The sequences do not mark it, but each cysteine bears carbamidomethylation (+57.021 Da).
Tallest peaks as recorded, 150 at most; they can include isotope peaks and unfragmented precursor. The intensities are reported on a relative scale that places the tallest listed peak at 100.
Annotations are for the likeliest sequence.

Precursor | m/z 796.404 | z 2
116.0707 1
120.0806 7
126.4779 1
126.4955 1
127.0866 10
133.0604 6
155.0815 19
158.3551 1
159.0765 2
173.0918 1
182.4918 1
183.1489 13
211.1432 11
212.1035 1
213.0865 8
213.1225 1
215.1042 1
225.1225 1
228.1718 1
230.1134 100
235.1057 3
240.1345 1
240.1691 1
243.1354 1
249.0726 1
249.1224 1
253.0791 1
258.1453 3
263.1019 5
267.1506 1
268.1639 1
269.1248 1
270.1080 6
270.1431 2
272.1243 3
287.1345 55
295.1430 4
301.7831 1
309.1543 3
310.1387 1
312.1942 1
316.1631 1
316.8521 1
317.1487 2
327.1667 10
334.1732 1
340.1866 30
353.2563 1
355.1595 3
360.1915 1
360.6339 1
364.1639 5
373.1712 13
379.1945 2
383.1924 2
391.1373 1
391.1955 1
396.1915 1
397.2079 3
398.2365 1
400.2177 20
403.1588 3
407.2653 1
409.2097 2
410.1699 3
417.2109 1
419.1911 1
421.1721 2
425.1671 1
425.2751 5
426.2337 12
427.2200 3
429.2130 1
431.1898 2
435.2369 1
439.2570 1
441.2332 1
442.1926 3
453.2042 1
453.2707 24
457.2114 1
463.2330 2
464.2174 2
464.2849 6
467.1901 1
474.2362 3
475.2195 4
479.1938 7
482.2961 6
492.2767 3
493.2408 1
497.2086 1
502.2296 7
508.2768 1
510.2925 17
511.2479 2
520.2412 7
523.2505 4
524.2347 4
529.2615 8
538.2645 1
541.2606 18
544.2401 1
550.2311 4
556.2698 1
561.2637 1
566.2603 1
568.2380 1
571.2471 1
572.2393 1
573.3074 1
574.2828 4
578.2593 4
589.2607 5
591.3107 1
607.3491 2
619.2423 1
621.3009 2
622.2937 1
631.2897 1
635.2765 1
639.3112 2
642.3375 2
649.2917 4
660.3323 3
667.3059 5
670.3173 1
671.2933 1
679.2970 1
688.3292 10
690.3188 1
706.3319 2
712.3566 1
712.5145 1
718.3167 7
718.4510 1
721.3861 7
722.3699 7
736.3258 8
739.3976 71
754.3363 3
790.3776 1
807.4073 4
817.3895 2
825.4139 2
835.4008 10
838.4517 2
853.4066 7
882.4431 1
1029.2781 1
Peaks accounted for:
133.06  y1
230.11  y2
287.13  y3
400.22  y4
529.26  y5
642.34  y6
739.40  y7
159.08  b2
258.15  b3
373.17  b4
520.24  b5
667.31  b6
754.34  b7
853.41  b8
212.10  y2-H2O
213.09  y2-NH3
269.12  y3-H2O
270.11  y3-NH3
383.19  y4-NH3
511.25  y5-H2O
721.39  y7-H2O
722.37  y7-NH3
240.13  b3-H2O
355.16  b4-H2O
502.23  b5-H2O
649.29  b6-H2O
736.33  b7-H2O
835.40  b8-H2O
639.31  a6
825.41  a8
127.09  internal GP-CO
155.08  internal GP
183.15  internal PI-CO
211.14  internal PI
215.10  internal VD
225.12  internal IE-H2O
235.11  internal FS
243.14  internal IE
263.10  internal DF
267.15  internal FF-CO
268.16  internal LGP
272.12  internal GVD
295.14  internal FF
316.16  internal FSV-H2O
334.17  internal FSV
340.19  internal PIE
397.21  internal ELGP
410.17  internal DFF
419.19  internal GVDF
439.26  internal VPIE
453.27  internal PIEL
510.29  internal PIELG
120.08  imm(F)
Plausible peptides:
* TGVDFFSVPIELGPN, secure
Modifications: none
Molecular formula: C74H110N16O23
Explained intensity: 70%
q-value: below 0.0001
Protein's organism: Sordaria macrospora
Observed mass: 1590.793 Da
Termini: one end was not made by the enzyme
Residues whose order the peaks leave open: T1-G2

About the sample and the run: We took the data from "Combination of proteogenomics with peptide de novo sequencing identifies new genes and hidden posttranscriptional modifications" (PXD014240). Species sampled: Sordaria macrospora. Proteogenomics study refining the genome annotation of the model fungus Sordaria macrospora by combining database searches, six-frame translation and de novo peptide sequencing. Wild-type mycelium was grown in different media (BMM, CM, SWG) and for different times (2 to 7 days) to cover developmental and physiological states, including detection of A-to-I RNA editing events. Conditions of this sample: strain: R19027 (wild type); genotype: wild type; genome: PRJNA391581; material: mycelium; time: 7 days; medium: BMM liquid medium; method: trypsin digestion, pH 8. The proteins underwent trypsin digestion.